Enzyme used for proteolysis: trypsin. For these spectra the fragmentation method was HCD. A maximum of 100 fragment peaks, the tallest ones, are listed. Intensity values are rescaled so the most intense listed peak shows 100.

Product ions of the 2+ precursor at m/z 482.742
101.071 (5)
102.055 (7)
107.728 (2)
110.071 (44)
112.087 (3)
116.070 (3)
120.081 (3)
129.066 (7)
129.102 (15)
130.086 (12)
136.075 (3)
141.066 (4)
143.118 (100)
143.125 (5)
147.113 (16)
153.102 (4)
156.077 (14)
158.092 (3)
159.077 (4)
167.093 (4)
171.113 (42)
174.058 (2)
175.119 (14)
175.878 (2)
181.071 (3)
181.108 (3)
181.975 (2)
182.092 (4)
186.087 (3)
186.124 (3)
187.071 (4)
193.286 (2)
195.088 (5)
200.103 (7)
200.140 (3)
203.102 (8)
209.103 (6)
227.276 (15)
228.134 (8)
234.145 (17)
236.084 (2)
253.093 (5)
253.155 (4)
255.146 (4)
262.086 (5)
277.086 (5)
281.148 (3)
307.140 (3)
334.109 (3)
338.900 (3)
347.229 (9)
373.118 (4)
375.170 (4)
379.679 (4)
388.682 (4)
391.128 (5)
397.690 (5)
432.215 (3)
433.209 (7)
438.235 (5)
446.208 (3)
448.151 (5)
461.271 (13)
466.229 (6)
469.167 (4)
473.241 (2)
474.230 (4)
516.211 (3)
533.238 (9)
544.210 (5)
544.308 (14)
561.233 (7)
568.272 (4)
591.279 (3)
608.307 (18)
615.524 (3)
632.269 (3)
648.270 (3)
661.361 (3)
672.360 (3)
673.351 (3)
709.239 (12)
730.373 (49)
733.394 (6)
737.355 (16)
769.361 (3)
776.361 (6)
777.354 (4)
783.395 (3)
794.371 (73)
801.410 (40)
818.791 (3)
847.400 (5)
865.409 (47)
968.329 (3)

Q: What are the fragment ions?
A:
| m/z | ion |
|---|---|
| 147.113 | y1+ +K |
| 234.145 | y2+ +S |
| 347.229 | y3+ +L |
| 461.271 | y4+ +N |
| 608.307 | y5+ +M[Oxidation] |
| 737.355 | y6+ +E |
| 794.371 | y7+ +G |
| 397.690 | y7++ |
| 865.409 | y8+ +A |
| 433.209 | y8++ |
| 171.113 | b2+ +VA |
| 228.134 | b3+ +G |
| 129.102 | y1-H2O+ |
| 130.086 | y1-NH3+ |
| 544.308 | y5-CH4SO+ |
| 591.279 | y5-NH3+ |
| 673.351 | y6-CH4SO+ |
| 730.373 | y7-CH4SO+ |
| 776.361 | y7-H2O+ |
| 388.682 | y7-H2O++ |
| 801.410 | y8-CH4SO+ |
| 847.400 | y8-H2O+ |
| 153.102 | b2-H2O+ |
| 143.118 | a2+ |
| 200.140 | a3+ |
| 474.230 | precursor-NH3++ |
| 101.071 | int AG-CO |
| 129.066 | int AG |
| 159.077 | int GE-CO |
| 187.071 | int GE |
| 262.086 | int M[Oxidation]N |
| 277.086 | int EM[Oxidation] |
| 334.109 | int GEM[Oxidation] |
| 373.118 | int EM[Oxidation]N-H2O |
| 375.170 | int M[Oxidation]NL |
| 391.128 | int EM[Oxidation]N |
| 448.151 | int GEM[Oxidation]N |
| 102.055 | imm. E |

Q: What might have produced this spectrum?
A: VAGEM[Oxidation]NLSK - confident

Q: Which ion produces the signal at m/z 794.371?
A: What appears at m/z 794.371 is y7+, namely the last 7 residues (GEMNLSK), charge 1+.

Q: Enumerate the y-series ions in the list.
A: y1, y2, y3, y4, y5, y6, y7 and y8.

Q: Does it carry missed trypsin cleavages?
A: No missed sites.

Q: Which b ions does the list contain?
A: b2 and b3.